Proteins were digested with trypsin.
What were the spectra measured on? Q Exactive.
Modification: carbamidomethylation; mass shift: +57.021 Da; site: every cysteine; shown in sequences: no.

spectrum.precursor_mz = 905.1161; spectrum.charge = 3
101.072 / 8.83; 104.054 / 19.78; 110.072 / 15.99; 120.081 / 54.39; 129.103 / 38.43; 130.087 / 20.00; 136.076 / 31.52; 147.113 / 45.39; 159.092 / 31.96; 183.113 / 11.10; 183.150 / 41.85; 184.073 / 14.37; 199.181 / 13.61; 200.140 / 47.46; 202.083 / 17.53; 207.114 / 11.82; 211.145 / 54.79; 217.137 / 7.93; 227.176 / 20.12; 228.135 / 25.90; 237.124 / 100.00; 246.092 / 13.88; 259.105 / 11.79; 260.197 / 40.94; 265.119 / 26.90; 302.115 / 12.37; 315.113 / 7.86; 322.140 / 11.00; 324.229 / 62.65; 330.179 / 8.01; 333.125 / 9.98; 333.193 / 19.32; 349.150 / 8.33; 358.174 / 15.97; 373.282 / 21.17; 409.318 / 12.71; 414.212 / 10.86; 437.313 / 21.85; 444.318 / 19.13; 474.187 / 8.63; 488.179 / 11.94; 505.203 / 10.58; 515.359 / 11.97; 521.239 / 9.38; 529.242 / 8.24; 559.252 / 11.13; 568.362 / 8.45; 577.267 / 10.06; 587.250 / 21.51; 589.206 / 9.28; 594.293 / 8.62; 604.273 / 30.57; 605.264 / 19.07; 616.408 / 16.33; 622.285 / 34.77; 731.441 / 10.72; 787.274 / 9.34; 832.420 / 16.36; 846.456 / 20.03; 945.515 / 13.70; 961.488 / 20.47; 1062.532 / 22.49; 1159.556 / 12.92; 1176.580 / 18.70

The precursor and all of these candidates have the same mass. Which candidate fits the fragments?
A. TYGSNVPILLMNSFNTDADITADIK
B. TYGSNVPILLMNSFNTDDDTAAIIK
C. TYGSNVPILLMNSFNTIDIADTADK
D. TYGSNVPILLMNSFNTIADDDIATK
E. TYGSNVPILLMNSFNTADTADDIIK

The answer is B.

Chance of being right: 0.99
Assignments: 237.124 [a2]; 324.229 [internal PIL]; 211.145 [internal PI]; 120.081 [F immonium]; 147.113 [y1]; 183.150 [internal PI-CO]; 260.197 [y2]; 129.103 [y1-H2O]; 622.285 [b6]; 136.076 [Y immonium]; 604.273 [b6-H2O]; 265.119 [b2]; 1062.532 [y10]; 437.313 [internal PILL]; 373.282 [y3]; 961.488 [y9]; 227.176 [internal IL]; 846.456 [y8]; 130.087 [y1-NH3]; 104.054 [M immonium]; 444.318 [y4]; 605.264 [b6-NH3]; 1176.580 [y11]; 202.083 [internal SN]; 832.420 [b8]; 616.408 [y6]; 358.174 [internal GSNV]; 184.073 [internal SN-H2O]; 246.092 [internal MN]; 945.515 [b9]; 199.181 [internal IL-CO]; 1159.556 [y11-NH3]; 515.359 [y5]; 259.105 [internal GSN]; 322.140 [b3]; 731.441 [y7]; 505.203 [b5-H2O]; 333.125 [internal MNS]; 594.293 [a6]; 349.150 [internal NSF]; 315.113 [internal MNS-H2O]